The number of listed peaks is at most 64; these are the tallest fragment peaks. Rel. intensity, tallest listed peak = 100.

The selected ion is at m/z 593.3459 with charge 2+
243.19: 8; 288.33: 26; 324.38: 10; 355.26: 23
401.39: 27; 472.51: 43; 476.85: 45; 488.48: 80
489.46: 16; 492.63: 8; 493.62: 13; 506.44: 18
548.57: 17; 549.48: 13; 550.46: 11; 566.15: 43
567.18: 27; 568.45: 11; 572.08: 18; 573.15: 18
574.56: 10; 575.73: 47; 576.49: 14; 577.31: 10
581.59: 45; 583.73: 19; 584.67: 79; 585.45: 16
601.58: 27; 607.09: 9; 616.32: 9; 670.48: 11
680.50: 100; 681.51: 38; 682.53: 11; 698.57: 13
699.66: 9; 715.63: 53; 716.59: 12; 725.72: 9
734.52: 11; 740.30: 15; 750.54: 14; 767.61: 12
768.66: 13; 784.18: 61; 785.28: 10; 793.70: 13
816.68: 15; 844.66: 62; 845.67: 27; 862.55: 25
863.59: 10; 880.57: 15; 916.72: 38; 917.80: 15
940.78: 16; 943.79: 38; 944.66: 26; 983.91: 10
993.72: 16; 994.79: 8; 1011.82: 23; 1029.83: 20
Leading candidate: ELVENLSILR
Confidence: secure, 99%
Mods: none
Formula: C52H92N14O17
Theoretical neutral mass: 1184.6765 Da
Share of listed intensity explained: 50%
Cleavages seen: 8 of 9
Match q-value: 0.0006
Neutral mass: 1184.677 Da
Matched peaks: {"b(2)": 243.19, "y(2)": 288.33, "b(3)-H2O": 324.38, "y(3)": 401.39, "y(8)++": 472.51, "y(4)": 488.48, "y(4) M+1": 489.46, "b(5)-NH3": 568.45, "prec-H2O++": 584.67, "y(5)": 601.58, "b(6)-H2O": 680.50, "b(6)-H2O M+1": 681.51, "b(6)": 698.57, "y(6)": 715.63, "y(6) M+1": 716.59, "b(7)-H2O": 767.61, "y(7)": 844.66, "y(7) M+1": 845.67, "b(8)-H2O": 880.57, "y(8)": 943.79, "y(8) M+1": 944.66, "b(9)-H2O": 993.72, "b(9)-H2O M+1": 994.79, "b(9)": 1011.82}

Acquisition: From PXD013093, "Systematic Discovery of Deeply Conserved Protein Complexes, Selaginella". Source species: Selaginella moellendorffii. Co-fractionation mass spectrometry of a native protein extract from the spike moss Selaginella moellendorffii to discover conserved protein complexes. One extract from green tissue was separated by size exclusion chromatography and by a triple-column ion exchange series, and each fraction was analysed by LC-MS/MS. Sample details: run type: fraction series; material: green tissue; extract: native protein extract, size exclusion chromatography; fraction: SEC fraction 04. Proteolytic enzyme: trypsin. Acquisition instrument: Orbitrap Fusion Lumos. The fragment scans are low resolution (about ±0.5 m/z).